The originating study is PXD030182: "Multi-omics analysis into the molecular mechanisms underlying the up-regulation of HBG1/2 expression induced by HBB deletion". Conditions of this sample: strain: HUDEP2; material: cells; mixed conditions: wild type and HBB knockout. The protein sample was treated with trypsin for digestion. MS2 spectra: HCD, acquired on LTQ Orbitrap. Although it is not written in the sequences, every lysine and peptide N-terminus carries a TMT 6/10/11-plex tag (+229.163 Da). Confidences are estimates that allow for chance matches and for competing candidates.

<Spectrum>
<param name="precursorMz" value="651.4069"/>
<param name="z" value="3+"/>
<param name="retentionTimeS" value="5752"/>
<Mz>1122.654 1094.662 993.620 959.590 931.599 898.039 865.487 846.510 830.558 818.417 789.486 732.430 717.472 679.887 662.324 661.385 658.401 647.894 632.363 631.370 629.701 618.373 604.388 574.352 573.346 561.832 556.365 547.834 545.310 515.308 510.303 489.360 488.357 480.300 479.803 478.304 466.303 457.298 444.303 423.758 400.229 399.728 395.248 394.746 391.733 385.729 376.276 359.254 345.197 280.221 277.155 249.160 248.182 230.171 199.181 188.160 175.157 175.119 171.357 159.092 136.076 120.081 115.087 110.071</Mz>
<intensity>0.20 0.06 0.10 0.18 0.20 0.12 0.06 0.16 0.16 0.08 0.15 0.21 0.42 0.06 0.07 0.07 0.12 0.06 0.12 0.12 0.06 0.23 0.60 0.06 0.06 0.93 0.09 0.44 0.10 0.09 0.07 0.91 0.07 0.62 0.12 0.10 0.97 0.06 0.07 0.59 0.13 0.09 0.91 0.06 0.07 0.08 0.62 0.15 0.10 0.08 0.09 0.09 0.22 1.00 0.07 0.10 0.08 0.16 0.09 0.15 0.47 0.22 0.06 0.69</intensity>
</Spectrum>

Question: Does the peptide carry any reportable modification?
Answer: Yes. To be listed: deamidation on N9.

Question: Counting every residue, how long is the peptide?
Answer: Residue count: 11.

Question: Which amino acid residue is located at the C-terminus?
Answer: K = lysine.

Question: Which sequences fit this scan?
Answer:
1. KSDGIYIIN[Deamidated]LK - 99%

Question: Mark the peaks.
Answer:
- cleaved tag, 230.171
- b6 2+, 561.832
- b3 2+, 395.248
- y2, 489.360
- y1, 376.276
- b5 2+, 480.300
- y3, 604.388
- b4 2+, 423.758
- imm. Y, 136.076
- y4, 717.472
- b7 2+, 618.373
- b9 2+, 732.430
- b6, 1122.654
- a5, 931.599
- b5, 959.590
- b4, 846.510
- y5, 830.558
- b3, 789.486
- y1-NH3, 359.254
- y9-NH3 2+, 631.370
- y6, 993.620
- int IY-CO, 249.160
- int IY, 277.155
- a6, 1094.662

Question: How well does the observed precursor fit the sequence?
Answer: The calculated m/z equals 651.4060; accordingly, the error equals +1.3 ppm.

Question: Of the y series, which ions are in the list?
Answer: y1, y2, y3, y4, y5 and y6.